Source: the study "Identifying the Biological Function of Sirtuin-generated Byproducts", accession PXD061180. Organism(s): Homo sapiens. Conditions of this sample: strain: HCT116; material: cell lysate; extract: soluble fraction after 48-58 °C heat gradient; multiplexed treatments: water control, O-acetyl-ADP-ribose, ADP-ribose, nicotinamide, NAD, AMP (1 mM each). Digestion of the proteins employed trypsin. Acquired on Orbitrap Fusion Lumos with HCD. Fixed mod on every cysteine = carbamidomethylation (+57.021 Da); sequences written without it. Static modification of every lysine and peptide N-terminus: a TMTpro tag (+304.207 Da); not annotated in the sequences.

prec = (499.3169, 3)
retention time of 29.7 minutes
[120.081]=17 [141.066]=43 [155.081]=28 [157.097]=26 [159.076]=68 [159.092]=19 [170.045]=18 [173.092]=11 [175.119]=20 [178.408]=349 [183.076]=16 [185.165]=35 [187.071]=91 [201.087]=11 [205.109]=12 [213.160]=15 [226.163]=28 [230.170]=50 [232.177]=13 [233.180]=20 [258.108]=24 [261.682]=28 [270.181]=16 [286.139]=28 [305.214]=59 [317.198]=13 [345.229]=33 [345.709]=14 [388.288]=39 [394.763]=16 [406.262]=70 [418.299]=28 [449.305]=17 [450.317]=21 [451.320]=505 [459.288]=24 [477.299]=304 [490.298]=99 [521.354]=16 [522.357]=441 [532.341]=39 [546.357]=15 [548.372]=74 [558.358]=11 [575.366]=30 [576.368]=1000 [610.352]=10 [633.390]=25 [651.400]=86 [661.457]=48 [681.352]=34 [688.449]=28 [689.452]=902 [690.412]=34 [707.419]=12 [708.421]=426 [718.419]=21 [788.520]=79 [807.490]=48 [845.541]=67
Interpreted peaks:
| m/z | ion |
|---|---|
| 157.097 | int VG |
| 159.076 | int GE-CO |
| 173.092 | int EA-CO |
| 183.076 | int EA-H2O |
| 185.165 | int VL-CO |
| 187.071 | int GE |
| 201.087 | int EA |
| 213.160 | int VL |
| 226.163 | y1^2+ |
| 258.108 | int GEA |
| 261.682 | y2^2+ |
| 270.181 | int LVG |
| 286.139 | int VGE |
| 305.214 | cleaved tag |
| 317.198 | y3-H2O^2+ |
| 345.709 | y4-H2O^2+ |
| 406.262 | b1 |
| 449.305 | a2 |
| 451.320 | y1 |
| 459.288 | b2-H2O |
| 477.299 | b2 |
| 522.357 | y2 |
| 548.372 | a3 |
| 558.358 | b3-H2O |
| 576.368 | b3 |
| 633.390 | y3-H2O |
| 651.400 | y3 |
| 661.457 | a4 |
| 689.452 | b4 |
| 690.412 | y4-H2O |
| 708.421 | y4 |
| 788.520 | b5 |
| 807.490 | y5 |
| 845.541 | b6 |
Ranked matches:
1. TAVLVGEAK [0.99]
Formula: C55[13C]14H120N12[15N]4O19
Calculated monoisotopic mass: 1494.9267 Da
Precursor error: +1.5 ppm
Bonds covered: 8 of 8
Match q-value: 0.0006
Observed mass: 1494.929 Da
Specificity: one end was not made by the enzyme
Order taken from the database: none